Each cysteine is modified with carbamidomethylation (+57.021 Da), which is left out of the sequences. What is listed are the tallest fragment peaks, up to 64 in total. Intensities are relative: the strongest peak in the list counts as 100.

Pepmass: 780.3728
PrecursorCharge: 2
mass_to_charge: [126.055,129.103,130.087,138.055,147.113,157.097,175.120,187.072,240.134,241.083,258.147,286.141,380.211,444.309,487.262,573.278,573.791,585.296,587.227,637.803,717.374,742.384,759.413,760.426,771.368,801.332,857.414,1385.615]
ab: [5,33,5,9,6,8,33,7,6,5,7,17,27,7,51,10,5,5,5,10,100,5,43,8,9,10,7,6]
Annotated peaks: 175.120 y1 +R | 444.309 y3 +IR | 759.413 y6 +GEE | 487.262 y8++ +VD | 573.278 y10++ +GD | 637.803 y11++ +E | 157.097 b2 +VG | 286.141 b3 +E | 587.227 b6 +EGD | 801.332 b8 +VD | 1385.615 b13 | 742.384 y6-NH3 | 857.414 y7-NH3 | 129.103 a2 | 258.147 a3 | 771.368 precursor-H2O++ | 187.072 GE internal
What it could be:
#1 VGEEGDVDGEEIRR, probability 99%
Calculated mass: 1558.7223 Da | Mass error: +5.6 ppm | Bonds covered: 7 of 13 | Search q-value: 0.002 | Neutral mass: 1558.731 Da | Residues whose order the peaks leave open: V1-G2, G5-D6, V7-D8, G9-E11, I12-R13

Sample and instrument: Sampled organism(s): Arabidopsis thaliana. Sample conditions: strain: Col-0; genotype: wild type; material: seedlings (cotyledons); treatment: lincomycin; time: 6 days after sowing; extract: soluble protein fraction. The sample was digested using trypsin. Spectra were acquired on Q Exactive.